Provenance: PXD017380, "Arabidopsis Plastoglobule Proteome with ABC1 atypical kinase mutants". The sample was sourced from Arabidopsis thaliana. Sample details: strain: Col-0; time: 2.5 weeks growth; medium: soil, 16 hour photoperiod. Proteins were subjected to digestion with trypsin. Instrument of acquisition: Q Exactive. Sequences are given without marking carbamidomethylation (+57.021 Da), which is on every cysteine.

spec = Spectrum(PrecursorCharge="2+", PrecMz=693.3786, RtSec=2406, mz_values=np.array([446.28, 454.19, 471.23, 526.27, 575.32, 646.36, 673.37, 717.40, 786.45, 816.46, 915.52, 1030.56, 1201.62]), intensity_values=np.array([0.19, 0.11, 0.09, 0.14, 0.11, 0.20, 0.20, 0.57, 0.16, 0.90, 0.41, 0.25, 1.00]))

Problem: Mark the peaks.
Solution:
mz,ion
446.28,y_3 +WLK
575.32,y_4 +E
646.36,y_5 +A
717.40,y_6 +A
816.46,y_7 +V
915.52,y_8 +V
1030.56,y_9 +D
1201.62,y_11 +GN
471.23,b_5
454.19,b_5-NH3

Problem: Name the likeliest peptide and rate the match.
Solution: ALGNDVVAAEWLK - 99%

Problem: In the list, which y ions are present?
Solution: y3, y4, y5, y6, y7, y8, y9 and y11.

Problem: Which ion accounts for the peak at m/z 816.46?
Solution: It is y_7 at m/z 816.46: the last 7 residues (VAAEWLK), charge 1+.

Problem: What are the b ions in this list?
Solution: b5.

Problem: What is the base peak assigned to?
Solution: m/z 1201.62 = y_11; the last 11 residues (GNDVVAAEWLK), charge 1+.